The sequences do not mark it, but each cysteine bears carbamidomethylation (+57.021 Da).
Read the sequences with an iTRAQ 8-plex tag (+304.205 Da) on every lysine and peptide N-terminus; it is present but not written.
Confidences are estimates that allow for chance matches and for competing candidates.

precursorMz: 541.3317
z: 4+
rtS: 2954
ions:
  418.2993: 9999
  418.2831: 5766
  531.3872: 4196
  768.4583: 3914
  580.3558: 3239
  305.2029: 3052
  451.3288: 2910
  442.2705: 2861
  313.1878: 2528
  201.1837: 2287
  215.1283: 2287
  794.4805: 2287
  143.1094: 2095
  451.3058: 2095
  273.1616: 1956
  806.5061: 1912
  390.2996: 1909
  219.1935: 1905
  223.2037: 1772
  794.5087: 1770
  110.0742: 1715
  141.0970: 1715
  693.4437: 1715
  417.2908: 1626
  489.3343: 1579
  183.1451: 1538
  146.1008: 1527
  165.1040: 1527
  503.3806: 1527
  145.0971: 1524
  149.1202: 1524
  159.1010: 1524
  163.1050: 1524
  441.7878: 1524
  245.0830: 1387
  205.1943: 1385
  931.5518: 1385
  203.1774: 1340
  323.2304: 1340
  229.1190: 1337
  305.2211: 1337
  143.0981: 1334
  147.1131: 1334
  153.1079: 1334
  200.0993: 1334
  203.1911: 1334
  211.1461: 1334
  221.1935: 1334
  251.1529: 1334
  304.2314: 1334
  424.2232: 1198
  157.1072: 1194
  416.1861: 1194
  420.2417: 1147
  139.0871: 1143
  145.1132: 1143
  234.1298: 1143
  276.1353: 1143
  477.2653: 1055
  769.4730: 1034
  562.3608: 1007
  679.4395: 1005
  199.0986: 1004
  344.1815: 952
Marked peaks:
580.3558: y2 +EK
693.4437: y3 +L
794.4805: y4 +T
931.5518: y5 +H
418.2993: b1 +L
531.3872: b2 +L
806.5061: b4 +FQ
562.3608: y2-H2O
390.2996: a1
503.3806: a2
313.1878: int(QLA)
344.1815: int(TLE)
110.0742: imm(H)
Peptide call: LLFQLAQLHTLEK (confidence 99%)
Error: -5.0 ppm
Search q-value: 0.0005
Source protein: MAU2 chromatid cohesion factor homolog (MAU2, A0ABI8AT44)
Residues: 186-198
Species: Felis catus

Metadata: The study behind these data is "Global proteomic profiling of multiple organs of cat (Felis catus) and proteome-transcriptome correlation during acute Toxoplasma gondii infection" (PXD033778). The sample was sourced from Felis catus. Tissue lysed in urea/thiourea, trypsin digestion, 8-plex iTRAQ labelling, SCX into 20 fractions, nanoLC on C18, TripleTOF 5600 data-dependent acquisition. Recorded for this sample: time: 7 days post-infection. Peptides were generated by digestion with trypsin. Spectrometer: TripleTOF 5600.